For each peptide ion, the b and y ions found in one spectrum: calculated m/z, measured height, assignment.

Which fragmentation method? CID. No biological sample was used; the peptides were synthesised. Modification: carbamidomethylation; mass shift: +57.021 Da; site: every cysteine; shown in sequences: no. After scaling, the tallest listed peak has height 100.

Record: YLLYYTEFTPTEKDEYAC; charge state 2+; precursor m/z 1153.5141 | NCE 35
'413.15' '7' <y3>
'542.19' '3' <y4>
'553.30' '4' <b4>
'556.73' '3' <y9++>
'607.26' '11' <y10++>
'657.22' '3' <y5>
'716.37' '10' <b5>
'745.31' '8' <y12++>
'785.31' '11' <y6>
'817.41' '9' <b6>
'825.41' '5' <b13++>
'877.37' '3' <y14++>
'882.92' '6' <b14++>
'914.36' '7' <y7>
'946.46' '13' <b7>
'947.44' '20' <b15++>
'958.90' '12' <y15++>
'1015.40' '23' <y8>
'1028.97' '25' <b16++>
'1064.49' '42' <b17++>
'1071.98' '5' <y17++>
'1093.52' '39' <b8>
'1112.46' '100' <y9>
'1194.57' '43' <b9>
'1213.50' '54' <y10>
'1291.62' '3' <b10>
'1360.57' '27' <y11>
'1392.67' '6' <b11>
'1489.62' '14' <y12>
'1521.71' '10' <b12>
'1590.66' '19' <y13>
'1649.81' '1' <b13>
'1753.73' '9' <y14>
'1893.88' '19' <b15>
'1916.79' '3' <y15>

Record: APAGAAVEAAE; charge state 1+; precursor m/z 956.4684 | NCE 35
'297.16' '3' <b4>
'368.19' '6' <b5>
'439.23' '12' <b6>
'538.30' '22' <b7>
'667.34' '38' <b8>
'717.34' '4' <y8>
'738.38' '64' <b9>
'788.38' '2' <y9>
'809.42' '100' <b10>
'885.43' '3' <y10>

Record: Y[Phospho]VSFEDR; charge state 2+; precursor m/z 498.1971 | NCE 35
'175.12' '1' <y1>
'290.15' '5' <y2>
'343.11' '35' <b2>
'419.19' '10' <y3>
'430.14' '8' <b3>
'566.26' '12' <y4>
'577.21' '2' <b4>
'653.29' '100' <y5>
'706.25' '4' <b5>
'821.28' '2' <b6>

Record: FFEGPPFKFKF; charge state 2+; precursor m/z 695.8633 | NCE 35
'294.18' '14' <y2>
'295.14' '52' <b2>
'407.24' '2' <y6++>
'424.19' '17' <b3>
'441.25' '13' <y3>
'455.76' '7' <y7++>
'481.21' '19' <b4>
'484.27' '11' <y8++>
'548.79' '38' <y9++>
'549.28' '12' <b9++>
'569.34' '11' <y4>
'578.26' '6' <b5>
'613.32' '100' <b10++>
'622.33' '59' <y10++>
'675.31' '7' <b6>
'716.41' '4' <y5>
'813.47' '10' <y6>
'822.38' '14' <b7>
'910.52' '60' <y7>
'950.48' '29' <b8>
'967.54' '69' <y8>
'1096.58' '34' <y9>
'1097.55' '69' <b9>
'1225.64' '5' <b10>

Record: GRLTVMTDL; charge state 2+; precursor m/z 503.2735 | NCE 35
'214.13' '3' <b2>
'214.63' '3' <b4++>
'247.13' '34' <y2>
'327.21' '1' <b3>
'329.69' '10' <b6++>
'348.18' '39' <y3>
'380.21' '7' <b7++>
'428.26' '41' <b4>
'437.73' '100' <b8++>
'479.22' '42' <y4>
'527.33' '49' <b5>
'578.29' '8' <y5>
'658.37' '69' <b6>
'679.33' '3' <y6>
'759.42' '56' <b7>
'792.42' '3' <y7>
'874.45' '49' <b8>

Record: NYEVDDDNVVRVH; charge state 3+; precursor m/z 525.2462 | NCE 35
'156.08' '3' <y1>
'255.15' '1' <y2>
'278.11' '18' <b2>
'305.20' '1' <y5++>
'362.22' '3' <y6++>
'407.16' '10' <b3>
'411.25' '6' <y3>
'419.73' '5' <y7++>
'477.24' '6' <y8++>
'506.22' '18' <b4>
'510.31' '16' <y4>
'534.76' '12' <y9++>
'584.29' '42' <y10++>
'609.38' '3' <y5>
'621.25' '2' <b5>
'648.81' '100' <y11++>
'660.30' '4' <b11++>
'709.83' '6' <b12++>
'723.43' '3' <y6>
'730.34' '9' <y12++>
'736.28' '6' <b6>

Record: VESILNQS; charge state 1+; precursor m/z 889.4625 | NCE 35
'348.15' '15' <y3>
'429.23' '5' <b4>
'461.24' '29' <y4>
'542.32' '21' <b5>
'574.32' '11' <y5>
'656.36' '32' <b6>
'661.35' '26' <y6>
'784.42' '100' <b7>
'790.39' '1' <y7>

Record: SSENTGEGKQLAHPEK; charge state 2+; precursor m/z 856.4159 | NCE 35
'276.16' '2' <y2>
'373.21' '60' <y3>
'418.16' '1' <b4>
'510.27' '15' <y4>
'519.20' '3' <b5>
'576.23' '1' <b6>
'581.30' '12' <y5>
'597.32' '1' <y11++>
'647.84' '10' <y12++>
'670.32' '13' <b13++>
'694.39' '15' <y6>
'705.27' '35' <b7>
'718.84' '4' <b14++>
'762.29' '2' <b8>
'769.38' '17' <y14++>
'783.36' '45' <b15++>
'812.90' '4' <y15++>
'822.45' '17' <y7>
'890.39' '4' <b9>
'950.54' '6' <y8>
'1007.56' '34' <y9>
'1018.44' '9' <b10>
'1131.53' '10' <b11>
'1136.61' '5' <y10>
'1193.63' '19' <y11>
'1202.56' '20' <b12>
'1294.68' '7' <y12>
'1339.62' '100' <b13>
'1408.72' '2' <y13>

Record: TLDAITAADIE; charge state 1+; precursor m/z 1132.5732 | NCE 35
'401.20' '1' <b4>
'514.29' '5' <b5>
'518.25' '1' <y5>
'615.33' '4' <b6>
'619.29' '10' <y6>
'686.37' '12' <b7>
'732.38' '1' <y7>
'757.41' '24' <b8>
'803.41' '3' <y8>
'872.44' '75' <b9>
'918.44' '1' <y9>
'985.52' '100' <b10>

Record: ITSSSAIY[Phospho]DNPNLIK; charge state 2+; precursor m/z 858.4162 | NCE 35
'260.20' '6' <y2>
'373.28' '4' <y3>
'476.24' '3' <b5>
'487.32' '3' <y4>
'547.27' '12' <b6>
'584.38' '28' <y5>
'585.28' '9' <y9++>
'620.80' '3' <y10++>
'660.36' '10' <b7>
'664.32' '4' <y11++>
'698.42' '19' <y6>
'707.83' '4' <y12++>
'751.35' '20' <y13++>
'801.87' '8' <y14++>
'813.45' '28' <y7>
'903.39' '5' <b8>
'1018.41' '12' <b9>
'1056.48' '100' <y8>
'1132.46' '12' <b10>
'1169.56' '64' <y9>
'1229.51' '1' <b11>
'1240.60' '36' <y10>
'1327.63' '16' <y11>
'1343.55' '3' <b12>
'1414.66' '7' <y12>
'1456.64' '10' <b13>
'1501.69' '5' <y13>
'1569.72' '9' <b14>